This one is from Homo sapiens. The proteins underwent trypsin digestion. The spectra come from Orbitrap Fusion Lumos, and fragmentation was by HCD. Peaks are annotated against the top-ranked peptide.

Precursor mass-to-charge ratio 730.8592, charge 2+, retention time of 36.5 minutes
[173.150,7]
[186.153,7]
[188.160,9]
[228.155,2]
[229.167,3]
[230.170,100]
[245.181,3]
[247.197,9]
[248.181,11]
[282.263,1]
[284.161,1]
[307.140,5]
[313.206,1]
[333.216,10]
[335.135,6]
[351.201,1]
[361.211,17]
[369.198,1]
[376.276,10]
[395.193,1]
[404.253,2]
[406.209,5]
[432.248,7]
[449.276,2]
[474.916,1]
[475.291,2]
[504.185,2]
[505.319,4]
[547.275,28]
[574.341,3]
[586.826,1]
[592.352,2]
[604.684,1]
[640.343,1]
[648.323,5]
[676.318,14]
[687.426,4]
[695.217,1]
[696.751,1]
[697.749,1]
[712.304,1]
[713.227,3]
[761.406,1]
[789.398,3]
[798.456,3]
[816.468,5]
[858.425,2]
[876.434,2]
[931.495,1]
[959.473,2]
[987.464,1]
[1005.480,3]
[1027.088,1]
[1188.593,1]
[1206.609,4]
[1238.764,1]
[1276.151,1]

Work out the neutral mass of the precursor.
1459.704 Da, calculated as (m/z − 1.00728) × 2.

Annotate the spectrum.
376.276 (y1+), 505.319 (y2+), 361.211 (b1+), 432.248 (b2+), 547.275 (b3+), 676.318 (b4+), 789.398 (b5+), 574.341 (y3-H3PO4+), 687.426 (y4-H3PO4+), 816.468 (y5-H3PO4+), 931.495 (y6-H3PO4+), 858.425 (b6-H3PO4+), 987.464 (b7-H3PO4+), 333.216 (a1+), 404.253 (a2+), 648.323 (a4+), 761.406 (a5+), 230.170 (whole tag)

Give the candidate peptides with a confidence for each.
1) (+229.16)-MADELS(+79.97)EK(+229.16) (confidence 0.99)

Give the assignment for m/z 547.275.
The identity of the m/z 547.275 peak is b3+: the first 3 residues (MAD), charge 1+.

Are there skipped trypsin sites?
No, none.

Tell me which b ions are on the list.
b1, b2, b3, b4 and b5.